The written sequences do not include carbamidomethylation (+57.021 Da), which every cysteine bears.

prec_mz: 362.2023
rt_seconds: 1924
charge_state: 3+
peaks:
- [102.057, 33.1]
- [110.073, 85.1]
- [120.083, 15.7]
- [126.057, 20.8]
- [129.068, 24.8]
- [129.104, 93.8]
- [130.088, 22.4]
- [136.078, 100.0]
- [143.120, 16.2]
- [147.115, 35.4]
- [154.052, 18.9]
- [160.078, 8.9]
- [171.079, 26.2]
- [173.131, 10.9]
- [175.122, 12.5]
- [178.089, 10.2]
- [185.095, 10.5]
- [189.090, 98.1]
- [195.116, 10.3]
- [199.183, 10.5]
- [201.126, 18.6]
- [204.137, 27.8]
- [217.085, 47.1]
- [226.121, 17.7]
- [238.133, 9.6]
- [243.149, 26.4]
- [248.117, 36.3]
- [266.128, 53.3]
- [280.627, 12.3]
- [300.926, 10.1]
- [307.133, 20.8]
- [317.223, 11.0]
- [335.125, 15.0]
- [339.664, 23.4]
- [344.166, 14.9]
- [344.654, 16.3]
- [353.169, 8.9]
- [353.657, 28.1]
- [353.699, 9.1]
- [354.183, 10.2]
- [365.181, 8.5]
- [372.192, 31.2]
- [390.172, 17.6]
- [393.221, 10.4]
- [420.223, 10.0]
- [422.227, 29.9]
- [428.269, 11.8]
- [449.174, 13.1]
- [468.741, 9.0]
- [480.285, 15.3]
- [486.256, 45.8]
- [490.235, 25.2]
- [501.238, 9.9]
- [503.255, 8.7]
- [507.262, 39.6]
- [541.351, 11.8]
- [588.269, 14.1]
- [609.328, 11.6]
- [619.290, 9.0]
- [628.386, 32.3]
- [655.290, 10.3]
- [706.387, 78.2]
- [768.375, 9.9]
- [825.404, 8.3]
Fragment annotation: 147.115: y1, 204.137: y2, 317.223: y3, 480.285: y4, 609.328: y5, 706.387: y6, 353.699: y6++, 422.227: y7++, 486.256: y9++, 768.375: b7, 129.104: y1-H2O, 130.088: y1-NH3, 143.120: a2, 266.128: internal GAH, 390.172: internal PEY, 503.255: internal PEYL, 102.057: immonium E, 110.073: immonium H, 136.078: immonium Y
Top hit: LGAHPEYLGK
P(correct): 99%
PTMs: none; Elemental formula: C50H77N13O14; Error: +12.7 ppm; Precursor neutral mass: 1083.585 Da; Specificity: one end was not made by the enzyme; Residues whose order the peaks leave open: G2-A3

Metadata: Recorded for this sample: material: bacterial cells; medium: meat simulation medium; time: exponential growth phase. The sample was digested using trypsin. Recorded with HCD fragmentation (instrument: Q Exactive HF-X).